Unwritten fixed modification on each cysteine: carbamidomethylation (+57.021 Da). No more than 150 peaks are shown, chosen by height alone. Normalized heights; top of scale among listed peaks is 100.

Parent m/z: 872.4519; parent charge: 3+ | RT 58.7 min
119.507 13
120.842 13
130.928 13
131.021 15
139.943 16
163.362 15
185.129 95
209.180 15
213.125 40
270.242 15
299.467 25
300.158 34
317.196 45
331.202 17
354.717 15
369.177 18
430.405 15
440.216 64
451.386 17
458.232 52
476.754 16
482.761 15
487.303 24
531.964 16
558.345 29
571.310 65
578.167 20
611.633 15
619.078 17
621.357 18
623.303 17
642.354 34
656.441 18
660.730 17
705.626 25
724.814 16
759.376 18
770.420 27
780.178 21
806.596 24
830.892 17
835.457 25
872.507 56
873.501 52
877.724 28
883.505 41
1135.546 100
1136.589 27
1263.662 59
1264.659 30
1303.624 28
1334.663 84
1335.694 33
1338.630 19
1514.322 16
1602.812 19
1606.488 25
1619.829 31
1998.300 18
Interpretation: [+42.0106]-AVSSAIAQLLGEVAQGNENYAGIAAR (90%)
Formula: C112H183N33O39; Calculated monoisotopic mass: 2614.3351 Da; Precursor error: -0.5 ppm; Intensity explained: 47%; Bond coverage: 14 of 25; Organism: Homo sapiens; Precursor neutral mass: 2614.334 Da; Residues whose order the peaks leave open: A1-V2, S4-A5, L10-V13, A14-Q15, G16-N17, N19-Y20, G22-I23, A24-R26
Marked peaks:
mz,ion
317.20,y3
487.30,y5
558.35,y6
835.46,y8
482.76,y9²⁺
1135.55,y11
1334.66,y13
213.13,b2
300.16,b3
458.23,b5
571.31,b6
642.35,b7
770.42,b8
883.51,b9
623.30,y12-H2O²⁺
369.18,b4-H2O
440.22,b5-H2O
185.13,a2

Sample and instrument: The origin of the sample is Homo sapiens. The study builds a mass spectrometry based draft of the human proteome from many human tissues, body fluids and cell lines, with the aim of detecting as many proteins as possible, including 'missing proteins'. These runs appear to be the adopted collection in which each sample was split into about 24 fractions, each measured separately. Enzyme used for proteolysis: trypsin. Ions fragmented via HCD.